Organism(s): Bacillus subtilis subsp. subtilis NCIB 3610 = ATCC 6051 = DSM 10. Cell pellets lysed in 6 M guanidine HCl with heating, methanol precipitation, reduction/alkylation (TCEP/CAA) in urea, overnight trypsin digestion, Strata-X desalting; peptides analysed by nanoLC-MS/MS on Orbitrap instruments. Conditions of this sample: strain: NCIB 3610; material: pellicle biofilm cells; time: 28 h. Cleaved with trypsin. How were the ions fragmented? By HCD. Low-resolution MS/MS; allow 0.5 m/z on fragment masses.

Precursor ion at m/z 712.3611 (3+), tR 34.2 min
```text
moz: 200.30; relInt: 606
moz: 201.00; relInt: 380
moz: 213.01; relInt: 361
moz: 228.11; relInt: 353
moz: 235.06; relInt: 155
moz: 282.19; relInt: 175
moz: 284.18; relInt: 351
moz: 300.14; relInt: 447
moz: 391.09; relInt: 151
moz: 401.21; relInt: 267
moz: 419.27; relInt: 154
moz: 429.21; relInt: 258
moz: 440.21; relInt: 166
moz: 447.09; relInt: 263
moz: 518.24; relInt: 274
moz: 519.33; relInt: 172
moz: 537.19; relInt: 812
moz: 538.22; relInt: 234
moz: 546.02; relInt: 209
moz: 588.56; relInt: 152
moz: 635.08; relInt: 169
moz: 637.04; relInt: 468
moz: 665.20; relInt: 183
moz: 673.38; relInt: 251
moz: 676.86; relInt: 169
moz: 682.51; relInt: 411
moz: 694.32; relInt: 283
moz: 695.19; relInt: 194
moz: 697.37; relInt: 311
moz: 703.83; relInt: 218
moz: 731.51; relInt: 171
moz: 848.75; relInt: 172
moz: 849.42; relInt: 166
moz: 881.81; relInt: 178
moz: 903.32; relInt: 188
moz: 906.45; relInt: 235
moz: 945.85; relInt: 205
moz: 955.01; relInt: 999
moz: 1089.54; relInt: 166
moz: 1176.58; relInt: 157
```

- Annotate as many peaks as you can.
  y2 = 284.18, y5 = 537.19, y6 = 665.20, y8 = 903.32, y10 = 1089.54, y11 = 1176.58, y11++ = 588.56, y13++ = 731.51, y16++ = 906.45, y17+++ = 637.04, b2 = 228.11, y4 or b4 = 440.21, y15++ or b15++ = 848.75, y5 isotope = 538.22

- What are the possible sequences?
  1) NIPDSFVWSADHTKPGVHK - 99%

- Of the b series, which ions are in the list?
  b2.